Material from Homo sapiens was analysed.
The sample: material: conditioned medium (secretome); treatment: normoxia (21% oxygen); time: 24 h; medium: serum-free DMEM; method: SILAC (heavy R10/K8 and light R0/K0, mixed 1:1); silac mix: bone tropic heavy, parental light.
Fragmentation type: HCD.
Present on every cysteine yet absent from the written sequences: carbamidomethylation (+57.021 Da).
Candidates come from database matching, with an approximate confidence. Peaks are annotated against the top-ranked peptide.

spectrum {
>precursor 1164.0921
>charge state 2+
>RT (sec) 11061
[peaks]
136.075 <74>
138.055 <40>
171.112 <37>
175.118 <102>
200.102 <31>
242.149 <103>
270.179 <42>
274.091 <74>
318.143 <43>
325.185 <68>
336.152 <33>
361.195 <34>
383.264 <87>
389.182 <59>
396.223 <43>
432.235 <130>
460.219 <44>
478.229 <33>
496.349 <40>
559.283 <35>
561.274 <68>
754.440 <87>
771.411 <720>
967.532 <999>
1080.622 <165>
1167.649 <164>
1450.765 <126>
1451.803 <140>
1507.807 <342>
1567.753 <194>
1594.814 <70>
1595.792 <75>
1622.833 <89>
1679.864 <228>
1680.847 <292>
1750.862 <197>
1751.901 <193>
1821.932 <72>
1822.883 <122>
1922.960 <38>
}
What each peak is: y1 +R at 175.118, y2 +W at 361.195, y3 +A at 432.235, y4 +E at 561.274, y6 +PL at 771.411, y8 +PV at 967.532, y9 +L at 1080.622, y10 +S at 1167.649, y12 +PW at 1450.765, y13 +G at 1507.807, y14 +D at 1622.833, y15 +G at 1679.864, y16 +A at 1750.862, y17 +A at 1821.932, y18 +T at 1922.960, b2 +VA at 171.112, b3 +A at 242.149, b6-H2O at 559.283, internal AAG at 200.102, internal AYT-H2O at 318.143, internal AYT at 336.152, imm. Y at 136.075
Putative IDs:
#1 VAAYTAAGDGPWSLPVPLEAWR, 99%
PTMs: none; Calculated monoisotopic mass: 2326.1746 Da; Precursor mass error: -2.1 ppm; Matched intensity: 69%; Taxon: Homo sapiens; Order not fixed by the main ion series: V1-A2, P11-W12, P15-V16, P17-L18